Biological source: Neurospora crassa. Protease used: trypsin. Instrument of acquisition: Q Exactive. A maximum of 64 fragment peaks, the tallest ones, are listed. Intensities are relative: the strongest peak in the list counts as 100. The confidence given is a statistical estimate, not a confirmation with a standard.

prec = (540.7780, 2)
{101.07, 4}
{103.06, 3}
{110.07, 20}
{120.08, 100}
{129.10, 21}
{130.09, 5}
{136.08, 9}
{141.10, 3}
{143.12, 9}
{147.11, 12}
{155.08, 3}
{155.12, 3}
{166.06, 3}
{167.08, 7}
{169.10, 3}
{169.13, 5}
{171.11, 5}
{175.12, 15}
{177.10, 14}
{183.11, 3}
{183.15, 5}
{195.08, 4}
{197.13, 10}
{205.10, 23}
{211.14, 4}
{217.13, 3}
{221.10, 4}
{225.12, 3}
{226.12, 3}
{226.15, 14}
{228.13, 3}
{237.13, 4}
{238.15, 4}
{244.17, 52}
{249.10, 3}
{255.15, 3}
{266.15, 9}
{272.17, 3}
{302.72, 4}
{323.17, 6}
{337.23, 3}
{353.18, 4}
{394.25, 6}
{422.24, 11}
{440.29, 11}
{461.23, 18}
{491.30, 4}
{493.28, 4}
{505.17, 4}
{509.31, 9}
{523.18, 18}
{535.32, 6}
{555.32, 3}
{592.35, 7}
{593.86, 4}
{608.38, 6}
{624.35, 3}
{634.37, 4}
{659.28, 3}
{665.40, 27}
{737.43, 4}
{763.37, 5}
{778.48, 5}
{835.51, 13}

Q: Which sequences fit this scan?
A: FGLGVS[+79.9663]PVPK, probability 99%

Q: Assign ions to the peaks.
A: [(147.11, "y1"), (244.17, "y2"), (440.29, "y4"), (763.37, "y7"), (205.10, "b2"), (129.10, "y1-H2O"), (130.09, "y1-NH3"), (226.15, "y2-H2O"), (509.31, "y5-H3PO4"), (608.38, "y6-H3PO4"), (665.40, "y7-H3PO4"), (778.48, "y8-H3PO4"), (835.51, "y9-H3PO4"), (177.10, "a2"), (143.12, "internal GL-CO"), (169.13, "internal PV-CO"), (171.11, "internal GL"), (197.13, "internal PV"), (228.13, "internal GLG"), (120.08, "imm F")]

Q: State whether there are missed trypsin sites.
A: The peptide contains none.

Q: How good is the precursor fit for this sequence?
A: Calc. m/z 540.7781, error -0.2 ppm.

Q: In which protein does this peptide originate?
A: Spindle poison sensitivity protein Scp3 (NCU05007, Q7RWD0), residues 219 to 228.

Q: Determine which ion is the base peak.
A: m/z 120.08 represents imm F, namely the immonium ion of phenylalanine.